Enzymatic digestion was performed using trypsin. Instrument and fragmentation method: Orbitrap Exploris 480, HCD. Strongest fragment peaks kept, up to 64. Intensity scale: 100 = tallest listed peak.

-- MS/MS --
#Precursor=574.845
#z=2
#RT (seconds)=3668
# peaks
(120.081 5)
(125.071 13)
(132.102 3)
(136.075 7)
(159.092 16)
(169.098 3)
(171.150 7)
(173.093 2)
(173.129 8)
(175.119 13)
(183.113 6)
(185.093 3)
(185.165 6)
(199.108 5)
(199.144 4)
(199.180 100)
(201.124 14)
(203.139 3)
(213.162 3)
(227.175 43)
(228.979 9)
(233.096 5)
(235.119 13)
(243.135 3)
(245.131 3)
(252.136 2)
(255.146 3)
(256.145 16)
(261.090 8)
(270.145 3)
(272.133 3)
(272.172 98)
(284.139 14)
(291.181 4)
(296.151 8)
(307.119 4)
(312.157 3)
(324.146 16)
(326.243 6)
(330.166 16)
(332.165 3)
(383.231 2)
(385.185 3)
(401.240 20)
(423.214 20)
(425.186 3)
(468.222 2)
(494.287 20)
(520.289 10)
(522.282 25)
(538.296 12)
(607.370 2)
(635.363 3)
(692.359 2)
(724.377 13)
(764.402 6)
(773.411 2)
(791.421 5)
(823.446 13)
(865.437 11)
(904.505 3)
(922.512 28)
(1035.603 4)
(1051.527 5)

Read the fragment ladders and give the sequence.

The precursor at m/z 574.845 with charge 2+ has a neutral mass of 1147.675 Da.

y fragments, read from the C-terminus, starting with one water and one proton (19.018):
y1 132.102: +113.084 = L/I
y2 203.139: +71.037 = A
y4 401.240: +198.101 = a mass that would fit P + T
y5 538.296: +137.056 = H
y6 724.377: +186.081 = W
y7 823.446: +99.069 = V
y8 922.512: +99.066 = V
y9 1035.603: +113.091 = L/I
MH+ - last y ion: 113.08 = L/I

The b ions, taken from the N-terminus, build up from a proton (1.007):
b2 227.175: +226.168 = tentatively L/I + L/I
b3 326.243: +99.068 = V

Sequence with mass gaps: LLVVWH[198.101]AL. Read L as L or I.

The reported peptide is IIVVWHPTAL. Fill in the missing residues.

198.101: PT, 198.100 by calculation
Whole peptide: calculated 1147.675 Da, measured 1147.675.

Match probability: 0.99
Explained peaks:
a2 199.180
b2 227.175
y8 922.512
int(VVWH) 522.282
y4 401.240
int(VWH) 423.214
immonium W 159.092
y7 823.446
y6 724.377
y5 538.296
y5-H2O 520.289
b3 326.243
y9 1035.603
y8-H2O 904.505
y1 132.102
int(PTA) 270.145
y2 203.139
y4-H2O 383.231
int(PTA-H2O) 252.136